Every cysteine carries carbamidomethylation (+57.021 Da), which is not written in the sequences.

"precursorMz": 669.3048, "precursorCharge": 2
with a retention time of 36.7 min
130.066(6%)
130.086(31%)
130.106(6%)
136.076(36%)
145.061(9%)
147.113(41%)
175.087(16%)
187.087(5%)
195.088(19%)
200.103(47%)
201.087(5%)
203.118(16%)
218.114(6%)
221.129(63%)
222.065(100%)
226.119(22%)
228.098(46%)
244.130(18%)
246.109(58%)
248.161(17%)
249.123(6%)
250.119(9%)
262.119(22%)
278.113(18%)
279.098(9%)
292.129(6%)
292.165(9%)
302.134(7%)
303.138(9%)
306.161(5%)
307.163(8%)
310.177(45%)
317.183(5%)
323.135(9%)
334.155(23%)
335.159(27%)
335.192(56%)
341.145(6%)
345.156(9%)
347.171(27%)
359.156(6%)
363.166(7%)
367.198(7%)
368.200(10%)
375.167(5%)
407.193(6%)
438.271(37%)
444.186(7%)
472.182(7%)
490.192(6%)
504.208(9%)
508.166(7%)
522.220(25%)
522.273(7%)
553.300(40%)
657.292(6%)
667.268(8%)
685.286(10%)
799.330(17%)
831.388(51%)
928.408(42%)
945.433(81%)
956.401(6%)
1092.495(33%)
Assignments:
ion	m/z
y1 +K	147.113
y2 +Y	310.177
y3 +K	438.271
y4 +D	553.300
y6 +YD	831.388
y7 +N	945.433
y8 +F	1092.495
b2 +SG	145.061
b3 +T	246.109
y1-17	130.086
y2-18	292.165
y6-18^2+	407.193
y7-17	928.408
b3-18	228.098
b4-18	375.167
b5-17	490.192
a3	218.114
TF-28 internal	221.129
DK internal	244.130
TF internal	249.123
NY-28 internal	250.119
FN internal	262.119
NY internal	278.113
YD internal	279.098
TFN-18 internal	345.156
DDK internal	359.156
TFN internal	363.166
NYDD internal	508.166
YDDK internal	522.220
imm. Y	136.076
Shortlist: {"SGTFNYDDKYK": "99%"}
PTMs: none | Theoretical neutral mass: 1336.5935 Da | Precursor error: +1.1 ppm | Bond coverage: 8 of 10 | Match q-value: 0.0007 | From protein: UPF0548 protein At2g17695 family (KK1_001232, A0A151SJR5) | Location: 21-31 | Protein's organism: Cajanus cajan | Observed mass: 1336.595 Da

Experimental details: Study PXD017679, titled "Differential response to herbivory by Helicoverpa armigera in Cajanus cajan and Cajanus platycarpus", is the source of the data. The analysed material came from Cajanus cajan. Recorded for this sample: material: leaf. Protein cleavage by trypsin. Instrument: Q Exactive HF.